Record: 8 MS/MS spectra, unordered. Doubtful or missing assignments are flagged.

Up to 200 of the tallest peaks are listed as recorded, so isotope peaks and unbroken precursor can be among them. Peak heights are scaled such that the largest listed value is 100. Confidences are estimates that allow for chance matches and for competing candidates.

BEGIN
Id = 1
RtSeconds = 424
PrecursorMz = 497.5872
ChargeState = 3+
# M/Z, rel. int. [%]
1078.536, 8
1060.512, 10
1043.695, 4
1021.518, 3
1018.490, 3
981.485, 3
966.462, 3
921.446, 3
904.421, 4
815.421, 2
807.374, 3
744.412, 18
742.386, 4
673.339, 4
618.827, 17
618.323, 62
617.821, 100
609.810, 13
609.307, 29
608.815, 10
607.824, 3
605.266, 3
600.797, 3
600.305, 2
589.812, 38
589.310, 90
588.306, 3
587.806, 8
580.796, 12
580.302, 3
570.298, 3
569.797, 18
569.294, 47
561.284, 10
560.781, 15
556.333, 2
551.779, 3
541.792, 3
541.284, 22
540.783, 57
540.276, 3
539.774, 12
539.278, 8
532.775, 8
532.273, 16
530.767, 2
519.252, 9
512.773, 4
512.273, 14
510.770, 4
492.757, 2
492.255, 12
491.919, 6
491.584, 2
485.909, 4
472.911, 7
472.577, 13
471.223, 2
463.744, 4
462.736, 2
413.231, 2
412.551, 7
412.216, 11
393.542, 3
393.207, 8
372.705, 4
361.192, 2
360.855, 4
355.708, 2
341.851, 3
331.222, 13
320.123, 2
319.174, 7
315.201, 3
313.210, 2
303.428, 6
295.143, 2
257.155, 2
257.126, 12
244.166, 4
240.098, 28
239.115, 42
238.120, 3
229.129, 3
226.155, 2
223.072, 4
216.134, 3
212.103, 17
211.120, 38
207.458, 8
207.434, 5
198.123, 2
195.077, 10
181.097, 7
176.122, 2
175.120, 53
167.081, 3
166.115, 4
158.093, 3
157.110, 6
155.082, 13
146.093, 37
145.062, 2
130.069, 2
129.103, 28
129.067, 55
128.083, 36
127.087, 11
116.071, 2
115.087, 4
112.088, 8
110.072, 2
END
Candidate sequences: {"QQPGPSE(+57.02)HIERR": "65%", "QQPGPSEH(+57.02)IERR": "5%", "something else": "30%"}
Ions assigned (best match):
* 110.072 = imm(H)
* 112.088 = imm(R-NH3)
* 127.087 = int PG-CO
* 155.082 = int PG
* 157.110 = y1-H2O
* 158.093 = y1-NH3
* 166.115 = y2^2
* 175.120 = y1
* 176.122 = y1 M+1
* 229.129 = a2
* 239.115 = b2-H2O
* 240.098 = b2-NH3
* 257.126 = b2
* 313.210 = y2-H2O
* 331.222 = y2
* 355.708 = y5^2
* 412.216 = y10^3
* 412.551 = y10^3 M+1
* 491.584 = prec-H2O^3
* 492.255 = y7^2
* 492.757 = y7^2 M+1
* 532.273 = y8-NH3^2
* 532.775 = y8-NH3^2 M+1
* 540.783 = y8^2
* 541.284 = y8^2 M+1
* 560.781 = y9-NH3^2
* 561.284 = y9-NH3^2 M+1
* 569.294 = y9^2
* 569.797 = y9^2 M+1
* 570.298 = y9^2 M+2
* 608.815 = y10-H2O^2
* 609.307 = y10-NH3^2
* 609.810 = y10-NH3^2 M+1
* 617.821 = y10^2
* 618.323 = y10^2 M+1
* 618.827 = y10^2 M+2
* 673.339 = y11-NH3^2

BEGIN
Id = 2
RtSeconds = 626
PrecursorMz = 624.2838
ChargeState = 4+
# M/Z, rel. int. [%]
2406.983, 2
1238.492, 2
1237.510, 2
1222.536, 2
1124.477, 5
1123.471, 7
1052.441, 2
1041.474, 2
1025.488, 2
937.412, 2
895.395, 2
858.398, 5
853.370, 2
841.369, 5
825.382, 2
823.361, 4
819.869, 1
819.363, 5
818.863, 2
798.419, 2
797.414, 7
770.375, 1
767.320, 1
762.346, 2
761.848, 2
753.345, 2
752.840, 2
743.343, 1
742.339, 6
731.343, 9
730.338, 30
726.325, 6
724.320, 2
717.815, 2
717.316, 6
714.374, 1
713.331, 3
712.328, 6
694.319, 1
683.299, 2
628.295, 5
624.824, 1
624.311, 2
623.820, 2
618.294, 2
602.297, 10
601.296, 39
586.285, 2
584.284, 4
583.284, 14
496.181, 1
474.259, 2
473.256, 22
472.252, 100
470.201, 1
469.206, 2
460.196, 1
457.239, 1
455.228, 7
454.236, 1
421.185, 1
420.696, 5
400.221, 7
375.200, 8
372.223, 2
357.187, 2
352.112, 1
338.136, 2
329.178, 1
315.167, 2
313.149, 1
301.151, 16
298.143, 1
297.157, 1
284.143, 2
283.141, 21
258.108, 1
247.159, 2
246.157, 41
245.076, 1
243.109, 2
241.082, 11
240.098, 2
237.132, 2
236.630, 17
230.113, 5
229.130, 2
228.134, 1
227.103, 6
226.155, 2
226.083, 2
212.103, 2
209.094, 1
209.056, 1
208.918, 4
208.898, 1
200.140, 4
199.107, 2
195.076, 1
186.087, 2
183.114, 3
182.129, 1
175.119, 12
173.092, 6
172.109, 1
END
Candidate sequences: {"ATQVGEKT(+79.97)PKDESANQEEPEAR": "95%"}
Mods: phosphorylation on T8
Mass error: +1.6 ppm
Intensity explained: 83%
Protein: Vasodilator-stimulated phosphoprotein (VASP, P50552)
Order not shown by the fragments: A1-T2, P9-D11, E12-S13
Ions assigned:
* 173.092 = b2
* 175.119 = y1
* 186.087 = int AN
* 199.107 = int EP-CO
* 200.140 = int QV-CO
* 209.094 = int EP-H2O
* 212.103 = int TQ-H2O
* 226.155 = int PK
* 227.103 = int EP
* 228.134 = int QV
* 229.130 = y2-NH3
* 230.113 = int TQ
* 236.630 = y4^2
* 237.132 = y4^2 M+1
* 240.098 = int QE-H2O
* 243.109 = int NQ
* 245.076 = int DE
* 246.157 = y2
* 247.159 = y2 M+1
* 258.108 = int QE
* 283.141 = b3-H2O
* 284.143 = b3-H2O M+1
* 297.157 = int GEK-H2O
* 298.143 = int PEA
* 301.151 = b3
* 315.167 = int GEK
* 357.187 = y3-H2O
* 372.223 = a4
* 375.200 = y3
* 400.221 = b4
* 420.696 = y7-H2O^2
* 421.185 = y7-NH3^2
* 455.228 = y4-NH3
* 457.239 = b5
* 472.252 = y4
* 473.256 = y4 M+1
* 474.259 = y4 M+2
* 496.181 = int GEKT(+79.97)
* 583.284 = y5-H2O
* 584.284 = y5-H2O M+1
* 586.285 = b6
* 601.296 = y5
* 602.297 = y5 M+1
* 618.294 = b11^2
* 628.295 = int PKDESA
* 712.328 = y6-H2O
* 713.331 = y6-H2O M+1
* 714.374 = b7
* 717.316 = b13-H2O^2
* 717.815 = b13-H2O^2 M+1
* 726.325 = b13^2
* 730.338 = y6
* 731.343 = y6 M+1
* 752.840 = b14-H2O^2
* 753.345 = b14-H2O^2 M+1
* 761.848 = b14^2
* 762.346 = b14^2 M+1
* 797.414 = b8-H3PO4
* 798.419 = b8-H3PO4 M+1
* 818.863 = b15^2
* 841.369 = y7-NH3
* 858.398 = y7
* 895.395 = b8

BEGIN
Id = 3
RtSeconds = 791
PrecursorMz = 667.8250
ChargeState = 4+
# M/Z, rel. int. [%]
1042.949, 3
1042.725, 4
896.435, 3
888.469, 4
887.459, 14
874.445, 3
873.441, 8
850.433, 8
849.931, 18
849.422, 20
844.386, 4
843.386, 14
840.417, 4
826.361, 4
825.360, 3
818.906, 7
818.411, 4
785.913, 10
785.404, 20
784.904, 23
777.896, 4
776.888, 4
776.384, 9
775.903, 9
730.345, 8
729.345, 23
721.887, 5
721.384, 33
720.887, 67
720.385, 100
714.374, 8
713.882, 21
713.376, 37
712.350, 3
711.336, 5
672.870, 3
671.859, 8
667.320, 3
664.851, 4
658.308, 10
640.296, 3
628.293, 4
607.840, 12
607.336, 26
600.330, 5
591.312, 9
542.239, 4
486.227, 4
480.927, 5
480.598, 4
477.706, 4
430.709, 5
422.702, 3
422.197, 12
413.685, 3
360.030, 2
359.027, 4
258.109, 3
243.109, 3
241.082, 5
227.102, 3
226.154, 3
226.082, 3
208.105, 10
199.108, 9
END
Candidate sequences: {"TPKDESANQEEPEARVPAQSE(+14.02)SVR": "30%", "something else": "70%"}
Ions assigned:
* 199.108 = b2
* 226.154 = int PK
* 227.102 = int EP
* 243.109 = int NQ
* 258.109 = int QE
* 413.685 = b8-NH3^2
* 422.197 = b8^2
* 422.702 = b8^2 M+1
* 480.598 = y13^3
* 486.227 = b9^2
* 542.239 = b10-NH3^2
* 591.312 = y5
* 607.336 = y11^2
* 607.840 = y11^2 M+1
* 628.293 = int PKDESA
* 640.296 = b6-H2O
* 658.308 = b6
* 671.859 = y12^2
* 711.336 = b7-H2O
* 720.385 = y13^2
* 720.887 = y13^2 M+1
* 721.384 = y13^2 M+2
* 721.887 = y13^2 M+3
* 729.345 = b7
* 730.345 = b7 M+1
* 775.903 = y14-H2O^2
* 784.904 = y14^2
* 785.404 = y14^2 M+1
* 785.913 = y14^2 M+2
* 826.361 = b8-NH3
* 840.417 = y15-H2O^2
* 843.386 = b8
* 844.386 = b8 M+1
* 849.422 = y15^2
* 849.931 = y15^2 M+1
* 850.433 = y15^2 M+2
* 887.459 = y8
* 888.469 = y8 M+1

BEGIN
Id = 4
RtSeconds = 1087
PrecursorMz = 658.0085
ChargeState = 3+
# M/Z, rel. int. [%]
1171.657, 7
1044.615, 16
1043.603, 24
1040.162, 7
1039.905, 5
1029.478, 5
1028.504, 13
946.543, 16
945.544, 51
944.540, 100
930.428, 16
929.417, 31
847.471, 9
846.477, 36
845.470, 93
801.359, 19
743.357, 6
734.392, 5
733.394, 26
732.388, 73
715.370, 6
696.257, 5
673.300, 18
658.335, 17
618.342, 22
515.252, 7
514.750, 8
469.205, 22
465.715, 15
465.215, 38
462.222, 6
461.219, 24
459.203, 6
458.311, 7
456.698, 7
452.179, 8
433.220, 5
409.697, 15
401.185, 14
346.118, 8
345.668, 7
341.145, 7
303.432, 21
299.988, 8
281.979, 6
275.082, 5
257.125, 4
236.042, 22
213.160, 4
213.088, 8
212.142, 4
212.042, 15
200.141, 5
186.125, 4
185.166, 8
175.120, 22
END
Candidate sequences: {"(+57.02)-KM(+15.99)QPDQQVVINC(+57.02)AIVR": "45%", "K(+57.02)M(+15.99)QPDQQVVINC(+57.02)AIVR": "40%"}
Protein: Vasodilator-stimulated phosphoprotein (VASP, P50552)
Ions assigned (best match):
* 175.120 = y1
* 185.166 = int VI-CO
* 186.125 = b1
* 213.088 = int PD
* 213.160 = int VI
* 257.125 = int QQ
* 275.082 = int NC(+57.02)
* 341.145 = int QPD
* 346.118 = int NC(+57.02)A
* 401.185 = b6^2
* 433.220 = a3
* 456.698 = b7-NH3^2
* 458.311 = y4
* 459.203 = int INC(+57.02)A
* 461.219 = b3
* 462.222 = b3 M+1
* 465.215 = b7^2
* 465.715 = b7^2 M+1
* 469.205 = int QPDQ
* 514.750 = b8^2
* 515.252 = b8^2 M+1
* 618.342 = y5
* 673.300 = b5
* 732.388 = y6
* 733.394 = y6 M+1
* 734.392 = y6 M+2
* 801.359 = b6
* 845.470 = y7
* 846.477 = y7 M+1
* 929.417 = b7
* 930.428 = b7 M+1
* 944.540 = y8
* 945.544 = y8 M+1
* 946.543 = y8 M+2
* 1043.603 = y9
* 1044.615 = y9 M+1
* 1171.657 = y10

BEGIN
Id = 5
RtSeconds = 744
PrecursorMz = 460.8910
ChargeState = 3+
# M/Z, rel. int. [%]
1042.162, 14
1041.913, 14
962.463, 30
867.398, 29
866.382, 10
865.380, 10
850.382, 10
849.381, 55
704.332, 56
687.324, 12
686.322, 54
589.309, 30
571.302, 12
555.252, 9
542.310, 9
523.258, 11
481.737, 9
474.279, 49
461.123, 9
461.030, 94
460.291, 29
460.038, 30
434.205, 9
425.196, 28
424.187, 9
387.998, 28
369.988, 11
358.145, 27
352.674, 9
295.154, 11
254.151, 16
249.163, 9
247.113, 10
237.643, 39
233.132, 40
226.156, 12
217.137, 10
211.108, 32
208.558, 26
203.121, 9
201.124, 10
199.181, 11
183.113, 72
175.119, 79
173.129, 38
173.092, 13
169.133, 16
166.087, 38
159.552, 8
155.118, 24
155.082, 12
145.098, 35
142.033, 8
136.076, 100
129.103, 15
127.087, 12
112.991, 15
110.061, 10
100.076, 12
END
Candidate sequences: no peptide assigned

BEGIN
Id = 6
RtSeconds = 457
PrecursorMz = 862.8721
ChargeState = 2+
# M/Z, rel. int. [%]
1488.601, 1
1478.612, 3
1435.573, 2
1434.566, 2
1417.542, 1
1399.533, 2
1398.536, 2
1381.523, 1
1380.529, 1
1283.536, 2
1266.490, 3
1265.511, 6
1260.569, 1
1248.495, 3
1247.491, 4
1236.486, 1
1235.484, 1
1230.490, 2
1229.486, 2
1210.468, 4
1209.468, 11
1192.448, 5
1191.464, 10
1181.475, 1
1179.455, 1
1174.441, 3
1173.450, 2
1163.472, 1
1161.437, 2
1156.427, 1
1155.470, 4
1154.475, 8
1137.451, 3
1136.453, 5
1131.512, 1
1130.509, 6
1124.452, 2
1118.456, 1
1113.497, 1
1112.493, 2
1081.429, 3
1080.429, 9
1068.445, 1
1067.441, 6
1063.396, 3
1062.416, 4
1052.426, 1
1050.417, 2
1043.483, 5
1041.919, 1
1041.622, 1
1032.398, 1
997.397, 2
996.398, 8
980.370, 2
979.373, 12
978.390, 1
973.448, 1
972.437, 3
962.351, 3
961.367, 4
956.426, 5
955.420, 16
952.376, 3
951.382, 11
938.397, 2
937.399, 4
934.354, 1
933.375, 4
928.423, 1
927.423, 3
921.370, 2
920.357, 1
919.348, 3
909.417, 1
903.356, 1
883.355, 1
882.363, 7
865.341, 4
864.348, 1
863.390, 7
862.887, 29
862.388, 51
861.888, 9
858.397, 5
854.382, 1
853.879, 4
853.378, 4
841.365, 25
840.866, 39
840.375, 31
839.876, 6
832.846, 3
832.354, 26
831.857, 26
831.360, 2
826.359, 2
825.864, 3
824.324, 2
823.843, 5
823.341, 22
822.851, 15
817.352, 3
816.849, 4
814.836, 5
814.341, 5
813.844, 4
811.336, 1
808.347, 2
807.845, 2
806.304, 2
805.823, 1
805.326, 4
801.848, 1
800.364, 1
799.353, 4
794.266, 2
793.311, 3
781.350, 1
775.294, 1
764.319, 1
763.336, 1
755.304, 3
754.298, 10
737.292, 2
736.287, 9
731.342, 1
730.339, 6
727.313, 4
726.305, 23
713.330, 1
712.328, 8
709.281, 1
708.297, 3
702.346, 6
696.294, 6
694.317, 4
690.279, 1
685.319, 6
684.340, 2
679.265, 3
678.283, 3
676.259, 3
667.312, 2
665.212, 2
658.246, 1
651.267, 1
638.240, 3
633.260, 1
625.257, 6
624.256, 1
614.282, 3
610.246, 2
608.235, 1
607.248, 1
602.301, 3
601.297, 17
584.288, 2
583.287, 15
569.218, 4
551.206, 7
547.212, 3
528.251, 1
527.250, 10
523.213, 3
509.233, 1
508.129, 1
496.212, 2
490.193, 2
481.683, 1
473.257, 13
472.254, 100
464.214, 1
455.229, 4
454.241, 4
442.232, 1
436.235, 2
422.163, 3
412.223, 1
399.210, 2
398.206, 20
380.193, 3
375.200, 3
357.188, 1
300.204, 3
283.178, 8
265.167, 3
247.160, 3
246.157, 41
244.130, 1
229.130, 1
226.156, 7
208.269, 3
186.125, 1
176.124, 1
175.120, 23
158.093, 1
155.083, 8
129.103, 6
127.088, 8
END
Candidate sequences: {"TPKDESANQEEPEAR and an aluminium ion in place of three protons (+23.958 Da), position not fixed by the fragments": "90%"}
Protein: Vasodilator-stimulated phosphoprotein (VASP, P50552)
Ions assigned:
* 158.093 = y1-NH3
* 175.120 = y1
* 176.124 = y1 M+1
* 229.130 = y2-NH3
* 246.157 = y2
* 247.160 = y2 M+1
* 357.188 = y3-H2O
* 375.200 = y3
* 442.232 = b4
* 454.241 = y4-H2O
* 455.229 = y4-NH3
* 472.254 = y4
* 473.257 = y4 M+1
* 490.193 = y8-NH3^2
* 583.287 = y5-H2O
* 584.288 = y5-H2O M+1
* 601.297 = y5
* 602.301 = y5 M+1
* 633.260 = y11-H2O^2
* 736.287 = y6-H2O
* 737.292 = y6-H2O M+1
* 754.298 = y6
* 755.304 = y6 M+1
* 882.363 = y7
* 978.390 = y8-H2O
* 979.373 = y8-NH3
* 980.370 = y8-NH3 M+1
* 996.398 = y8
* 997.397 = y8 M+1
* 1050.417 = y9-NH3
* 1067.441 = y9
* 1068.445 = y9 M+1
* 1124.452 = b10
* 1136.453 = y10-H2O
* 1137.451 = y10-H2O M+1
* 1154.475 = y10
* 1155.470 = y10 M+1
* 1235.484 = b11-H2O
* 1236.486 = b11-H2O M+1
* 1265.511 = y11-H2O
* 1266.490 = y11-NH3
* 1380.529 = y12-H2O
* 1381.523 = y12-H2O M+1
* 1398.536 = y12
* 1399.533 = y12 M+1

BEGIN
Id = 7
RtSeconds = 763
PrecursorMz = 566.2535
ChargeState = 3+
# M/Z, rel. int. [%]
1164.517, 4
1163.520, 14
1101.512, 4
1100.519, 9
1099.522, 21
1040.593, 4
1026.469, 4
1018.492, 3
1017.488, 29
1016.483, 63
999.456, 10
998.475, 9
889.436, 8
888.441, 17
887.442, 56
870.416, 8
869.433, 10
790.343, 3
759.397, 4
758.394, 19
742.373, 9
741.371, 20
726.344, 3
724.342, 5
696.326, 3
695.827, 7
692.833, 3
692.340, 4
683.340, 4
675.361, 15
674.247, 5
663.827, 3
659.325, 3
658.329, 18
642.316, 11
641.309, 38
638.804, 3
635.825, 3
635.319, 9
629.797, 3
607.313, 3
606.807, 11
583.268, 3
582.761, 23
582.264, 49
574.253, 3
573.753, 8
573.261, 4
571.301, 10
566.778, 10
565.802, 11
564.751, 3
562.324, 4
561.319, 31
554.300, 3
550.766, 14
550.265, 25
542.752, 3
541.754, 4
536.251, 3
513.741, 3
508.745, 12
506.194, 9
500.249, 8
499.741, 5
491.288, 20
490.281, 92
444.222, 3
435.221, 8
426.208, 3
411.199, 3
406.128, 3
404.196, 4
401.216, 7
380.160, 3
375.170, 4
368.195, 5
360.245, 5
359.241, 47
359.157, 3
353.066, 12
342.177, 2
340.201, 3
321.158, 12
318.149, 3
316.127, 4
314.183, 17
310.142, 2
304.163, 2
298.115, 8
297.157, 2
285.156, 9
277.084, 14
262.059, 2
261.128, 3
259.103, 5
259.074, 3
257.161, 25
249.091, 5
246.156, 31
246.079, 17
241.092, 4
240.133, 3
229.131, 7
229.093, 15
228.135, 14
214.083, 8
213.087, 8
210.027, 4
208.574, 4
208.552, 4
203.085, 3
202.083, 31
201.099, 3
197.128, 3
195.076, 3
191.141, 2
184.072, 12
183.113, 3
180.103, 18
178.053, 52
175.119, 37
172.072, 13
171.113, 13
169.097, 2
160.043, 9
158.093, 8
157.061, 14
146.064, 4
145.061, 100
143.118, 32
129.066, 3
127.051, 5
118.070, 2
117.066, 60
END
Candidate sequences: {"SGGGGLM(+15.99)EEM(+57.02)NAMLAR": "25%", "SGGGGLM(+15.99)E(+57.02)EMNAMLAR": "25%", "SGGGGLM(+15.99)EE(+57.02)MNAMLAR": "25%", "something else": "25%"}
Ions assigned (best match):
* 117.066 = a2
* 118.070 = a2 M+1
* 127.051 = b2-H2O
* 145.061 = b2
* 146.064 = b2 M+1
* 158.093 = y1-NH3
* 172.072 = int GGG
* 175.119 = y1
* 184.072 = b3-H2O
* 202.083 = b3
* 203.085 = b3 M+1
* 228.135 = int GGL
* 229.093 = int GGGG
* 229.131 = y2-NH3
* 241.092 = b4-H2O
* 246.156 = y2
* 259.103 = b4
* 285.156 = int GGGL
* 298.115 = b5-H2O
* 316.127 = b5
* 318.149 = int GLM(+15.99)
* 359.241 = y3
* 360.245 = y3 M+1
* 375.170 = int GGLM(+15.99)
* 406.128 = int M(+15.99)EE
* 411.199 = b6-H2O
* 490.281 = y4
* 491.288 = y4 M+1
* 561.319 = y5
* 562.324 = y5 M+1
* 658.329 = y6-NH3
* 675.361 = y6

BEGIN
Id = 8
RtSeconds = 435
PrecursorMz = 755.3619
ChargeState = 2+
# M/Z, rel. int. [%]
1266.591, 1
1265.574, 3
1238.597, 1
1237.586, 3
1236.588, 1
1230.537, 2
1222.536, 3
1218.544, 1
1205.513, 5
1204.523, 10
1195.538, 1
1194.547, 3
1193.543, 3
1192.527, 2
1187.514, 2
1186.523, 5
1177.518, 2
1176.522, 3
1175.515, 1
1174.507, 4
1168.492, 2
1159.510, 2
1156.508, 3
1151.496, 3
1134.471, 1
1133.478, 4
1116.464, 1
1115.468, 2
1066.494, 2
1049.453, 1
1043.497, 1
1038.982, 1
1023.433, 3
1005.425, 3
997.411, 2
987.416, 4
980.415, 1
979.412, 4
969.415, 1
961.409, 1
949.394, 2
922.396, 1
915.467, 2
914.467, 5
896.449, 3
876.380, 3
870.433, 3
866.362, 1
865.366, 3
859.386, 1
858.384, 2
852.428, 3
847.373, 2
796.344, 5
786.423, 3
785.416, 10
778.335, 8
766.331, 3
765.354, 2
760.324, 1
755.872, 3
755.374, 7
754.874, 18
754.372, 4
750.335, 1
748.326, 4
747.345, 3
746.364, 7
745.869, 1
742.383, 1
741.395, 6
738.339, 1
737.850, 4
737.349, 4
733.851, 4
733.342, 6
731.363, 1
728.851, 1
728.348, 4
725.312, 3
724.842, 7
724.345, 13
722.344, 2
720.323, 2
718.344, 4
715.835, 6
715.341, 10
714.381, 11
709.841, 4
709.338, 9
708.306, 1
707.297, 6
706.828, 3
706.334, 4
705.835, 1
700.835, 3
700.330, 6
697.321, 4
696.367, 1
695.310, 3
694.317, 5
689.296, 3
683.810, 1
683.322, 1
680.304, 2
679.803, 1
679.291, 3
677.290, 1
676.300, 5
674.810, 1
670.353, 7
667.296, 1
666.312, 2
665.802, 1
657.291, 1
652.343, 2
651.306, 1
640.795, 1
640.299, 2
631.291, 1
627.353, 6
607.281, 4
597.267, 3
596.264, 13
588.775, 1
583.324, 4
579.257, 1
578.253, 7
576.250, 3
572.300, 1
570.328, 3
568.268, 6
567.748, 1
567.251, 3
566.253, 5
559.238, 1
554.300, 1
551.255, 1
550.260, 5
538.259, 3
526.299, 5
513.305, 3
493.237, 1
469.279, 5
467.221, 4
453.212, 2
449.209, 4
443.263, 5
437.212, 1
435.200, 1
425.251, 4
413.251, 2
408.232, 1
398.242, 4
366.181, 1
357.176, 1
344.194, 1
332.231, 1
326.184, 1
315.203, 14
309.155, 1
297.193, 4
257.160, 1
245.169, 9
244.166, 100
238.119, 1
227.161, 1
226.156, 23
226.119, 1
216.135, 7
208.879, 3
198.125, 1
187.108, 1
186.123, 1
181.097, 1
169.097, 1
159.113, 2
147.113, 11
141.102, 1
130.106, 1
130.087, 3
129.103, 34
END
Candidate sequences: {"VSKQEEASGGPTAPK plus an aluminium ion in place of three protons (+23.958 Da), site not determined": "90%"}
Protein: Vasodilator-stimulated phosphoprotein (VASP, P50552)
Ions assigned:
* 129.103 = y1-H2O
* 130.087 = y1-NH3
* 130.106 = y1-H2O M+1
* 147.113 = y1
* 159.113 = a2
* 169.097 = b2-H2O
* 187.108 = b2
* 198.125 = int SK-H2O
* 216.135 = int SK
* 226.156 = y2-H2O
* 227.161 = y2-H2O M+1
* 244.166 = y2
* 245.169 = y2 M+1
* 257.160 = int KQ
* 297.193 = b3-H2O
* 315.203 = b3
* 326.184 = int SKQ-H2O
* 344.194 = int SKQ
* 398.242 = y4-H2O
* 425.251 = b4-H2O
* 443.263 = b4
* 513.305 = y5
* 568.268 = a5
* 570.328 = y6
* 578.253 = b5-H2O
* 579.257 = b5-H2O M+1
* 596.264 = b5
* 597.267 = b5 M+1
* 627.353 = y7
* 696.367 = y8-H2O
* 697.321 = y14-NH3^2
* 705.835 = y14^2
* 707.297 = b6-H2O
* 708.306 = b6-H2O M+1
* 714.381 = y8
* 725.312 = b6
* 746.364 = prec-H2O^2
* 778.335 = b7-H2O
* 785.416 = y9
* 786.423 = y9 M+1
* 796.344 = b7
* 865.366 = b8-H2O
* 866.362 = b8-H2O M+1
* 896.449 = y10-H2O
* 914.467 = y10
* 915.467 = y10 M+1
* 922.396 = b9-H2O
* 979.412 = b10-H2O
* 980.415 = b10-H2O M+1
* 997.411 = b10
* 1049.453 = y11-H2O

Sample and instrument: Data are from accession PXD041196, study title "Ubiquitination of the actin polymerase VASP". The sample under study is from Homo sapiens. Sample conditions: strain: HEK293; material: immunoprecipitated Myc-VASP gel band; genotype: overexpression of Myc-tagged human VASP; treatment: MG-132; dose: 10 µM; time: 1 h; extract: Myc immunoprecipitation. The protease here was trypsin. The mass spectrometer used was Q Exactive HF, with HCD as the fragmentation method.